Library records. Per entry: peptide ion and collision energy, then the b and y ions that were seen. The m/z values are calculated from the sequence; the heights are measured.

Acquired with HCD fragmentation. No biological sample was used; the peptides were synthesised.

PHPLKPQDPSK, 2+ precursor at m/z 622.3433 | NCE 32
147.113, 1.6 = y1+;
235.119, 94.2 = b2+;
331.198, 19.2 = y3+;
505.287, 14.8 = y9++;
573.817, 8.6 = y10++;
671.336, 29.6 = y6+;
799.431, 8.2 = y7+;
912.515, 5.1 = y8+;
913.489, 8.0 = b8+;
1009.568, 100.0 = y9+

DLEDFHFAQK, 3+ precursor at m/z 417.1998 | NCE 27
138.089, 6.0 = y2++;
147.113, 44.6 = y1+;
229.118, 33.4 = b2+;
247.142, 1.2 = y4++;
275.171, 11.2 = y2+;
315.672, 40.5 = y5++;
346.208, 29.8 = y3+;
358.161, 3.0 = b3+;
389.206, 68.1 = y6++;
446.719, 61.7 = y7++;
493.277, 61.5 = y4+;
511.241, 100.0 = y8++;
567.783, 8.5 = y9++;
630.336, 30.7 = y5+;
777.404, 17.8 = y6+;
892.431, 6.2 = y7+

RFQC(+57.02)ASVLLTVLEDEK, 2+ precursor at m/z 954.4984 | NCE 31
147.113, 58.8 = y1+;
276.155, 100.0 = y2+;
391.182, 80.2 = y3+;
481.747, 47.6 = b8++;
520.225, 58.5 = y4+;
538.289, 18.9 = b9++;
588.813, 41.1 = b10++;
633.309, 77.6 = y5+;
663.303, 10.4 = b5+;
732.377, 28.1 = y6+;
750.335, 17.6 = b6+;
833.425, 38.2 = y7+;
849.404, 80.8 = b7+;
946.509, 53.5 = y8+;
962.488, 85.8 = b8+;
1059.593, 13.7 = y9+;
1075.572, 60.4 = b9+;
1176.619, 50.6 = b10+;
1275.688, 61.8 = b11+;
1388.772, 28.0 = b12+;
1517.814, 30.6 = b13+;
1632.841, 64.5 = b14+;
1761.884, 15.1 = b15+

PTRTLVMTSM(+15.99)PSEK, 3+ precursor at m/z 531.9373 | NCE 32
147.113, 10.6 = y1+;
228.632, 2.2 = b4++;
276.155, 2.5 = y2+;
285.174, 31.5 = b5++;
334.708, 21.3 = b6++;
355.209, 2.6 = b3+;
363.187, 4.9 = y3+;
398.181, 2.5 = y7++;
400.228, 5.7 = b7++;
450.752, 2.1 = b8++;
456.257, 7.4 = b4+;
460.240, 55.8 = y4+;
463.702, 2.0 = y8++;
569.341, 63.6 = b5+;
607.276, 12.0 = y5+;
668.409, 100.0 = b6+;
694.308, 34.3 = y6+;
698.352, 1.7 = y12++;
748.876, 8.4 = y13++;
795.355, 54.5 = y7+;
799.449, 28.6 = b7+;
900.497, 2.9 = b8+;
926.396, 24.0 = y8+;
1134.565, 2.0 = b10+

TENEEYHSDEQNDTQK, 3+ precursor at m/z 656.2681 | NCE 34
147.113, 13.1 = y1+;
231.098, 70.9 = b2+;
275.171, 7.2 = y2+;
345.140, 5.5 = b3+;
376.219, 25.4 = y3+;
491.246, 8.4 = y4+;
601.258, 25.3 = y10++;
605.289, 19.7 = y5+;
682.789, 14.7 = y11++;
733.348, 7.7 = y6+;
747.311, 18.4 = y12++;
811.832, 21.1 = y13++;
862.390, 13.1 = y7+;
868.853, 100.0 = y14++;
933.375, 13.5 = y15++;
977.417, 12.7 = y8+;
1064.449, 46.9 = y9+;
1201.508, 20.0 = y10+;
1362.508, 4.3 = b11+;
1364.571, 8.4 = y11+

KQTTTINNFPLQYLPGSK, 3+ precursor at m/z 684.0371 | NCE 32
147.113, 22.6 = y1+;
234.145, 7.4 = y2+;
291.166, 6.3 = y3+;
388.219, 100.0 = y4+;
451.241, 17.0 = b8++;
459.256, 5.7 = b4+;
501.303, 22.3 = y5+;
501.785, 34.0 = y9++;
524.775, 6.6 = b9++;
560.304, 12.7 = b5+;
664.366, 23.7 = y6+;
673.388, 15.5 = b6+;
775.404, 15.5 = b13++;
787.431, 18.1 = b7+;
792.425, 28.5 = y7+;
901.474, 34.5 = b8+;
905.509, 19.3 = y8+;
1002.562, 73.2 = y9+;
1048.542, 15.5 = b9+

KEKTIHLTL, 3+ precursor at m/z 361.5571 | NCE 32
132.102, 100.0 = y1+;
233.150, 30.0 = y2+;
258.145, 12.5 = b2+;
369.219, 64.2 = b6++;
386.240, 5.5 = b3+;
425.761, 15.9 = b7++;
476.285, 6.1 = b8++;
600.372, 7.8 = b5+;
737.430, 18.6 = b6+

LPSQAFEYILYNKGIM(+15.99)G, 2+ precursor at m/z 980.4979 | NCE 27
223.075, 27.6 = y2+;
497.272, 24.6 = b5+;
521.275, 36.8 = y5+;
635.318, 32.1 = y6+;
773.383, 34.1 = b7+;
798.381, 58.1 = y7+;
812.922, 52.0 = b14++;
869.464, 55.1 = b15++;
911.466, 73.5 = y8+;
923.956, 100.0 = y16++;
936.446, 60.2 = b8+;
942.982, 36.4 = b16++;
1049.530, 70.5 = b9+;
1162.614, 27.6 = b10+;
1187.613, 35.4 = y10+;
1316.656, 27.5 = y11+;
1463.724, 28.0 = y12+